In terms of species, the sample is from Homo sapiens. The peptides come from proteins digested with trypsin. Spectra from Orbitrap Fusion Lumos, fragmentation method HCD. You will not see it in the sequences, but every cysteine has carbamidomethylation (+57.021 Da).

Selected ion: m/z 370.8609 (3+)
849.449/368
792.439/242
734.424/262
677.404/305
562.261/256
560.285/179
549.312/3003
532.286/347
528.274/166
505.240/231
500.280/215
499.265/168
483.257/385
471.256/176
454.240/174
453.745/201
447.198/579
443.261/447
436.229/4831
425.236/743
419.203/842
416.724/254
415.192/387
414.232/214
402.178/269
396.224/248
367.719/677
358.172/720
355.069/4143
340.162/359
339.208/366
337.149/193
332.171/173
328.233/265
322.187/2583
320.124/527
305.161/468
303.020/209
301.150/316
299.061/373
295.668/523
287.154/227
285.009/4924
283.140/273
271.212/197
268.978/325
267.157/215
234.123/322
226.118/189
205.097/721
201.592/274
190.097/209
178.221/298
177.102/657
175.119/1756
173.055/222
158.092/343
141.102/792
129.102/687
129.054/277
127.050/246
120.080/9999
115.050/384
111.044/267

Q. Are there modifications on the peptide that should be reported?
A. Yes, a diglycine remnant of ubiquitin on K4.

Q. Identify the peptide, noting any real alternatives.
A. FGDK[GG]LNFR
Estimated confidence: secure

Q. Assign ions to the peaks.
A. 120.080 = imm. F, 158.092 = y1-NH3, 173.055 = int GD, 175.119 = y1, 177.102 = a2, 205.097 = b2, 305.161 = y2-NH3, 320.124 = b3, 322.187 = y2, 358.172 = int DK[GG], 396.224 = y5++, 415.192 = int GDK[GG], 419.203 = y3-NH3, 436.229 = y3, 453.745 = y6++, 471.256 = int DK[GG]L, 528.274 = int GDK[GG]L, 532.286 = y4-NH3, 549.312 = y4, 562.261 = b4

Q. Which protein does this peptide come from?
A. Phorbol-12-myristate-13-acetate-induced protein 1 (PMAIP1, Q13794), residues 32 to 39.

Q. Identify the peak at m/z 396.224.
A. The ion at m/z 396.224 is y5++, corresponding to the last 5 residues (KLNFR), charge 2+.

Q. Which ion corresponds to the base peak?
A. What appears at m/z 120.080 is imm. F, namely the immonium ion of phenylalanine.